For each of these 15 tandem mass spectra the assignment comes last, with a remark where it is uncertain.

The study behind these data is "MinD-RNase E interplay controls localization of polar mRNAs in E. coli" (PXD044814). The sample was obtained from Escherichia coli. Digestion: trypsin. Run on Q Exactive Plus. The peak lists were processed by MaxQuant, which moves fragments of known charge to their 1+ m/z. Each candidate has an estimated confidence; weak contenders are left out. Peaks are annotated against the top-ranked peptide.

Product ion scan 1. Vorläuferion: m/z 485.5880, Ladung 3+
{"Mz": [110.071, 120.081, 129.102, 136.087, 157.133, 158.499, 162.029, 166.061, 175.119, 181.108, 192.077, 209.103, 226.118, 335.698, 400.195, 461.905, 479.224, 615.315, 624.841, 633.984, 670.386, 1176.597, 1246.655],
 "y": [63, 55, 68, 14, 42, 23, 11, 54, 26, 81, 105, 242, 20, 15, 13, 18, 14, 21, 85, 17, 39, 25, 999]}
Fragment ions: 175.12: y(1); 1246.66: y(10); 461.91: y(11)+++; 209.10: b(2); 615.32: y(10)-NH3++; 181.11: a(2); 226.12: PQ internal; 110.07: imm. H; 120.08: imm. F
First choice: AHPQLAEEFTRR - 0.60
Measured neutral mass: 1453.742 Da

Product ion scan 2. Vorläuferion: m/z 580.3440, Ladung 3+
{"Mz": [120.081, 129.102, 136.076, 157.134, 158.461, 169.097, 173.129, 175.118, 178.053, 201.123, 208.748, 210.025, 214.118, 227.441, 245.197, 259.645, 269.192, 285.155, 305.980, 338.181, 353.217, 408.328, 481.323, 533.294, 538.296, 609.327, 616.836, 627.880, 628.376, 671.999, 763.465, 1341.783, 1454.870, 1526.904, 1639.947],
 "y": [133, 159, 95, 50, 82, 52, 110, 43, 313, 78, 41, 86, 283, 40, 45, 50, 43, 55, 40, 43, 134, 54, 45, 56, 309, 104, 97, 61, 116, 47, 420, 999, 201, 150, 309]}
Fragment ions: 627.88: y(13)++; 1341.78: y(14); 1454.87: y(15); 1639.95: y(17); 214.12: b(2); 285.16: b(3); 129.10: y(1)-H2O; 538.30: b(6)-H2O; 173.13: IS-CO internal; 201.12: IS internal
First choice: VNAISAGPIRTLAASGIK - 0.90
Chemical formula: C76H135N23O23 | Monoisotopic mass: 1738.0101 Da | Precursor error: +0.0 ppm | Share of listed intensity explained: 52% | Measured neutral mass: 1738.010 Da

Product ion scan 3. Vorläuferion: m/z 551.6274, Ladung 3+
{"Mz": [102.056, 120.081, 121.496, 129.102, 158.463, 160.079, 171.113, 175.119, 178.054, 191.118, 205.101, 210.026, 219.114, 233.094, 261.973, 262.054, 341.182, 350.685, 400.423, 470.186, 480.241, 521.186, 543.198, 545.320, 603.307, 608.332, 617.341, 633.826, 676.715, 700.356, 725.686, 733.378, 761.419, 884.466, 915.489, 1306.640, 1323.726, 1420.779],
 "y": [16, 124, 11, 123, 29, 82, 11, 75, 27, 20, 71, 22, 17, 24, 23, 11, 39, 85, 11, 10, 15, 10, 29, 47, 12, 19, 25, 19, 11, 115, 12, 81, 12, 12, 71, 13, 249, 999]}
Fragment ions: 175.12: y(1); 603.31: y(5); 700.36: y(6); 350.69: y(6)++; 1323.73: y(12); 1420.78: y(13); 761.42: y(14)++; 233.09: b(2); 205.10: a(2); 171.11: GL internal; 102.06: imm. E
First choice: MTPPGLDKLPEAVER - 0.90
Chemical formula: C72H121N19O23S | Monoisotopic mass: 1651.8603 Da | Precursor error: +0.0 ppm | Share of listed intensity explained: 65% | Measured neutral mass: 1651.860 Da

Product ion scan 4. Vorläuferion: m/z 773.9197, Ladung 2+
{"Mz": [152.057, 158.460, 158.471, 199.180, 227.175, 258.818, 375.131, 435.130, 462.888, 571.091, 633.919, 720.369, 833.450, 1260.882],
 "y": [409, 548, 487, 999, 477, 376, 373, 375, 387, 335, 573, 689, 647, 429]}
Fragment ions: 720.37: y(6); 833.45: y(7); 227.18: b(2); 199.18: a(2); 375.13: MDQ internal
First choice: LIMDQIILQM[+15.9949]GQK - 0.90
Chemical formula: C67H119N17O20S2 | Monoisotopic mass: 1545.8259 Da | Precursor error: -0.7 ppm | Share of listed intensity explained: 45% | Measured neutral mass: 1545.825 Da

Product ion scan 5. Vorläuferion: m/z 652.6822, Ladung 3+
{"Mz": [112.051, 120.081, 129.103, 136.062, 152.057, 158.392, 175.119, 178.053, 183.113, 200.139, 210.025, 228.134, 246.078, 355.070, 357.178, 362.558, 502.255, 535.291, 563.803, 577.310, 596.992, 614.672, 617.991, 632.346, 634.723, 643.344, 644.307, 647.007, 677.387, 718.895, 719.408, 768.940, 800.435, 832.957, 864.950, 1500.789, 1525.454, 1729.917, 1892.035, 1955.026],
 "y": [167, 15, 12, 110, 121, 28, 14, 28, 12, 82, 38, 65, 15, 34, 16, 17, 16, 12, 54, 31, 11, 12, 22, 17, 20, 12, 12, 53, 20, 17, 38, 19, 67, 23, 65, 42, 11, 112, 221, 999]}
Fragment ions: 175.12: y(1); 535.29: y(10)++; 563.80: y(11)++; 677.39: y(13)++; 1500.79: y(14); 800.44: y(15)++; 864.95: y(16)++; 614.67: y(17)+++; 228.13: b(2); 357.18: b(3); 832.96: y(16)-CH4SO++; 200.14: a(2); 647.01: precursor-NH3+++
First choice: NLEVM[+15.9949]VKGPGPGRESTIR - 0.90
Chemical formula: C82H142N26O27S | Monoisotopic mass: 1955.0258 Da | Precursor error: -0.5 ppm | Share of listed intensity explained: 20% | Measured neutral mass: 1955.025 Da

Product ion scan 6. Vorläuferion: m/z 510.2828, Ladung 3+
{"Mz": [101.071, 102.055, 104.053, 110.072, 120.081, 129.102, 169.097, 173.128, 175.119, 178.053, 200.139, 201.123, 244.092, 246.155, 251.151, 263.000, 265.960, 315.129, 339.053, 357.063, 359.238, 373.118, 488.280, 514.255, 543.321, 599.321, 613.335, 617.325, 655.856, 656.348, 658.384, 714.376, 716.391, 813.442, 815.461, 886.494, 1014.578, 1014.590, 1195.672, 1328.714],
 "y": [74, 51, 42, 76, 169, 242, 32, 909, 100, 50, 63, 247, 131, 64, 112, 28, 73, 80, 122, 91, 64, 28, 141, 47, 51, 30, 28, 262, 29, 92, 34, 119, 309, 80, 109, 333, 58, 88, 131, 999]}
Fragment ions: 175.12: y(1); 246.16: y(2); 359.24: y(3); 488.28: y(4); 617.33: y(5); 716.39: y(6); 815.46: y(7); 886.49: y(8); 1014.59: y(9); 543.32: y(10)++; 1328.71: y(12); 201.12: b(2); 714.38: b(7); 813.44: b(8); 599.32: y(5)-H2O; 1195.67: y(11)-H2O; 655.86: y(12)-H2O++; 656.35: y(12)-NH3++; 173.13: a(2); 200.14: AK internal; 244.09: DQ internal; 315.13: DQA internal; 101.07: imm. Q; 102.06: imm. E
First choice: TVDQAKAVVEELAR - 0.99
Chemical formula: C65H113N19O23 | Monoisotopic mass: 1527.8257 Da | Precursor error: +0.6 ppm | Share of listed intensity explained: 79% | Measured neutral mass: 1527.827 Da

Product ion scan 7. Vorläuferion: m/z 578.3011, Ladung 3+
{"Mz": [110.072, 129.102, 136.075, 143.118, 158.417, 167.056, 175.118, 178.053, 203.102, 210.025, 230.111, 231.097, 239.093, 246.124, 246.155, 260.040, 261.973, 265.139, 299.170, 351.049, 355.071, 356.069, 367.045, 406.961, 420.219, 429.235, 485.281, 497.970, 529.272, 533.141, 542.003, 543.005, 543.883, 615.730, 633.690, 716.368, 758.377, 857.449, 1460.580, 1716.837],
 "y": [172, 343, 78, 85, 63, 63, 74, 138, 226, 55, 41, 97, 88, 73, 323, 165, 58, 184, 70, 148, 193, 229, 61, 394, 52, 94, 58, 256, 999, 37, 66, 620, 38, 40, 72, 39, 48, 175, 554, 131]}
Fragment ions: 175.12: y(1); 246.16: y(2); 529.27: y(5); 265.14: y(5)++; 758.38: y(7); 231.10: b(2); 203.10: a(2)
First choice: TEAMKITLSTQPADAR - 0.90
Chemical formula: C72H125N21O26S | Monoisotopic mass: 1731.8825 Da | Precursor error: -0.6 ppm | Share of listed intensity explained: 29% | Measured neutral mass: 1731.881 Da

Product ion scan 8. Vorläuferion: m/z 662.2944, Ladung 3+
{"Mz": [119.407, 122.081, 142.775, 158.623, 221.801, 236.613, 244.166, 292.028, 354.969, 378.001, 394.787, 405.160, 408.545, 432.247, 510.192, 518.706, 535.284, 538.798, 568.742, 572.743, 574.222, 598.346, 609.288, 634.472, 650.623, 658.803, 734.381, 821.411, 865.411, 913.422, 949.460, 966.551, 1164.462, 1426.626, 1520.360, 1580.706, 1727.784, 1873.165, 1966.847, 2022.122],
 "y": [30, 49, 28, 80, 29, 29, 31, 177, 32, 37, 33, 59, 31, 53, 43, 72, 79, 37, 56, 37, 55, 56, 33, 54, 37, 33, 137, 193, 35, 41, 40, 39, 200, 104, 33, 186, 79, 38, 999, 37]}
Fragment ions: 535.28: y(5); 734.38: y(8); 821.41: y(9); 949.46: y(10); 1580.71: y(16); 1727.78: y(17); 405.16: b(3); 518.71: b(9)++; 1164.46: b(10); 1426.63: y(15)-NH3; 510.19: b(9)-NH3++; 574.22: b(10)-NH3++
First choice: C[+57.0215]PFHQGGHDQSAGAGTTTR - 0.90
Chemical formula: C80H121N29O29S | Monoisotopic mass: 1983.8606 Da | Precursor error: +0.4 ppm | Share of listed intensity explained: 36% | Measured neutral mass: 1983.861 Da

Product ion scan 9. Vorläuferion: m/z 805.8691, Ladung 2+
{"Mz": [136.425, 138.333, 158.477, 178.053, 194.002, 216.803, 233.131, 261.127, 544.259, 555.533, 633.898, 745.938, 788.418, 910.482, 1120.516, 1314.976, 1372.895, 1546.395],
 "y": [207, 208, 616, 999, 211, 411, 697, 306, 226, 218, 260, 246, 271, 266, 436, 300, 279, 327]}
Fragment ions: 1120.52: y(11); 261.13: b(2); 233.13: a(2)
First choice: M[+15.9949]ITEGSNTASAEIDR - 0.60
Measured neutral mass: 1609.724 Da

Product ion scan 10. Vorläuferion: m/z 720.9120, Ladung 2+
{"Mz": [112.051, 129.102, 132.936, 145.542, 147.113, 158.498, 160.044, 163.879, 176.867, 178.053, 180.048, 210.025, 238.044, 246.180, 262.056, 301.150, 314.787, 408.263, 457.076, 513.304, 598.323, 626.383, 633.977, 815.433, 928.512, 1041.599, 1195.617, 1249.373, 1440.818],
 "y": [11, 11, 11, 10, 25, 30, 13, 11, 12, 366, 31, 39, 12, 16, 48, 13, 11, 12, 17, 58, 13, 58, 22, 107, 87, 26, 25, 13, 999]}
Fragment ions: 147.11: y(1); 246.18: y(2); 815.43: y(8); 928.51: y(9); 1041.60: y(10); 301.15: b(3); 513.30: b(5); 626.38: b(6); 598.32: b(12)++; 129.10: y(1)-H2O; 1440.82: precursor
First choice: KGDVIIGANQQAVK - 0.90
Chemical formula: C62H109N19O20 | Monoisotopic mass: 1439.8096 Da | Precursor error: -0.1 ppm | Share of listed intensity explained: 67% | Measured neutral mass: 1439.809 Da

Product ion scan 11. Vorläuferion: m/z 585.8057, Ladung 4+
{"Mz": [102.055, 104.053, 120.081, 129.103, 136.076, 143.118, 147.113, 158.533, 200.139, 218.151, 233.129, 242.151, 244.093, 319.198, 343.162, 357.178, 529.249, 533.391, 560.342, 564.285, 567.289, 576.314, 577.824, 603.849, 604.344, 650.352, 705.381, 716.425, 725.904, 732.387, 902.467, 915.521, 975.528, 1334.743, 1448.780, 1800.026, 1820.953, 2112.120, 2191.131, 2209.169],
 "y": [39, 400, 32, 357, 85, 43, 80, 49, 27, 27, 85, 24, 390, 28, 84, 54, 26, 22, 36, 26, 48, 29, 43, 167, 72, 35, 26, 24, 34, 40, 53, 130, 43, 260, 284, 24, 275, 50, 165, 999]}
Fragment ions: 147.11: y(1); 218.15: y(2); 319.20: y(3); 560.34: y(5); 716.43: y(7); 915.52: y(9); 603.85: y(11)++; 1334.74: y(13); 1448.78: y(14); 1820.95: y(18); 650.35: y(19)+++; 2112.12: y(20); 2209.17: y(21); 129.10: y(1)-H2O; 200.14: y(2)-H2O; 902.47: y(18)-NH3++; 2191.13: y(21)-H2O; 242.15: QL internal; 244.09: EN internal; 343.16: VEN internal; 102.06: imm. E; 104.05: imm. M; 136.08: imm. Y
First choice: MPYKGSVENGAYKAQGVQLTAK - 0.99
Chemical formula: C103H166N28O32S | Monoisotopic mass: 2339.1944 Da | Precursor error: -0.3 ppm | Share of listed intensity explained: 85% | Measured neutral mass: 2339.194 Da

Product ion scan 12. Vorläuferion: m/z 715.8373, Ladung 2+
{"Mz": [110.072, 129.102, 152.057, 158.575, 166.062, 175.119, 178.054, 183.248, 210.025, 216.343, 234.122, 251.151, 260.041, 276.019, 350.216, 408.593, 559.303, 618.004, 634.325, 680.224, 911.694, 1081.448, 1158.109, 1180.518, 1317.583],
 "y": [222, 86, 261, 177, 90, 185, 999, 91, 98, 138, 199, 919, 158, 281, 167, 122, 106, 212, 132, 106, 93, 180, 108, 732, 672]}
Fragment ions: 1081.45: y(9); 1180.52: y(10); 1317.58: y(11); 251.15: b(2); 350.22: b(3); 129.10: y(1)-H2O; 110.07: imm. H
First choice: LHVDEAMMDEIK - 0.90
Chemical formula: C60H99N15O21S2 | Monoisotopic mass: 1429.6581 Da | Precursor error: +1.3 ppm | Share of listed intensity explained: 46% | Measured neutral mass: 1429.660 Da

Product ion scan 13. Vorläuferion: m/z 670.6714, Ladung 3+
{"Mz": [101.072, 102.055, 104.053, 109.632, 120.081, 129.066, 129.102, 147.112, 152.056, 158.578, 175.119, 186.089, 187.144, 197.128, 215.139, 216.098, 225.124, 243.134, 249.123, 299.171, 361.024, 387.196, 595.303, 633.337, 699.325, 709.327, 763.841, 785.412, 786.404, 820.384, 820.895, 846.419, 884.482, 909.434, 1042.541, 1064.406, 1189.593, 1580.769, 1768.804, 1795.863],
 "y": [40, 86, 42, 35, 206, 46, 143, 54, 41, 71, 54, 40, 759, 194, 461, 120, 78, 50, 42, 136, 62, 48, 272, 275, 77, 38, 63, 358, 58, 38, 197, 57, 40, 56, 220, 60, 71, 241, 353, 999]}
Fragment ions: 175.12: y(1); 387.20: y(3); 1189.59: y(10); 595.30: y(10)++; 1580.77: y(13); 1795.86: y(15); 215.14: b(2); 846.42: y(14)-NH3++; 197.13: b(2)-H2O; 909.43: b(16)-H2O++; 187.14: a(2); 216.10: SQ internal; 101.07: imm. Q; 102.06: imm. E; 104.05: imm. M; 120.08: imm. F
First choice: TISQLYDPEKGMFLPDR - 0.90
Chemical formula: C90H140N22O28S | Monoisotopic mass: 2008.9928 Da | Precursor error: -0.2 ppm | Share of listed intensity explained: 59% | Measured neutral mass: 2008.992 Da

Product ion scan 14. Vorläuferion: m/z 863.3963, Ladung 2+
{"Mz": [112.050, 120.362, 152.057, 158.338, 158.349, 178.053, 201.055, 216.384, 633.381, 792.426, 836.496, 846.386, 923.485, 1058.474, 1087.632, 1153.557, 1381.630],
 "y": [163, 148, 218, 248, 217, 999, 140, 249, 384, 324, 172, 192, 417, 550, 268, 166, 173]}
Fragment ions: 792.43: y(6); 923.49: y(7); 1153.56: y(9); 1381.63: y(11)
First choice: SEQNNTEMTFQIQR - 0.90
Chemical formula: C70H112N22O27S | Monoisotopic mass: 1724.7788 Da | Precursor error: -0.4 ppm | Share of listed intensity explained: 21% | Measured neutral mass: 1724.778 Da

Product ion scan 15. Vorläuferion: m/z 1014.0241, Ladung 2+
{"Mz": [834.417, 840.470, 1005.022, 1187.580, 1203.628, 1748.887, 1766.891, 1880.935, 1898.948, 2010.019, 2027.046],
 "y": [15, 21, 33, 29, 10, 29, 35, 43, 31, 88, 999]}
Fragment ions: 840.47: y(7); 1187.58: b(12); 834.42: b(16)++; 1766.89: b(17); 1880.94: b(18); 1748.89: b(17)-H2O; 1005.02: precursor-H2O++; 2027.05: precursor
First choice: SGGVTFAARPQDHSQKVNK - 0.60
Measured neutral mass: 2026.034 Da